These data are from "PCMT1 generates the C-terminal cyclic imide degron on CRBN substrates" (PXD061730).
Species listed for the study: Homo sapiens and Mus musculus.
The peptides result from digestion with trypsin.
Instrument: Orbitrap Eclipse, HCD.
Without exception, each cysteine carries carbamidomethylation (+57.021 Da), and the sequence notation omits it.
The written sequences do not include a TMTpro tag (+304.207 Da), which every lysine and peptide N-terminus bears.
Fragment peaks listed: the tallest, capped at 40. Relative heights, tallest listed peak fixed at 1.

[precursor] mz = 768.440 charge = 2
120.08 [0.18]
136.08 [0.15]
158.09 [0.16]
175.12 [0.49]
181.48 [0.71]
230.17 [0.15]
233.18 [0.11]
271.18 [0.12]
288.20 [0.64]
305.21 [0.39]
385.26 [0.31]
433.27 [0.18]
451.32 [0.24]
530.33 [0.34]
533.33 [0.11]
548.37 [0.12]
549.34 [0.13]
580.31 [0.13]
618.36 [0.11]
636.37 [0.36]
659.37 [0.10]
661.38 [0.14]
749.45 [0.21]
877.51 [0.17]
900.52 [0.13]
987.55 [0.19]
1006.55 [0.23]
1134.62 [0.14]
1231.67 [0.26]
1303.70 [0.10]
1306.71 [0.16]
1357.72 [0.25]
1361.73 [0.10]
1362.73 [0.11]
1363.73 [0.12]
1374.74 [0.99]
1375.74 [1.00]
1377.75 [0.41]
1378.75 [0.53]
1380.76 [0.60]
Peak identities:
175.12	y1
288.20	y2
530.33	y4
659.37	y5
900.52	y7
987.55	y8
1134.62	y9
549.34	b2
636.37	b3
749.45	b4
877.51	b5
1006.55	b6
158.09	y1-NH3
271.18	y2-NH3
618.36	b3-H2O
120.08	Imm-F
305.21	whole tag
Proposed peptide: PFSIQELELR
Confidence: very high
Elemental formula: C64[13C]7H115N15[15N]2O20
Calculated mass: 1534.8680 Da
Share of listed intensity explained: 37%
Cleavages seen: 8 of 9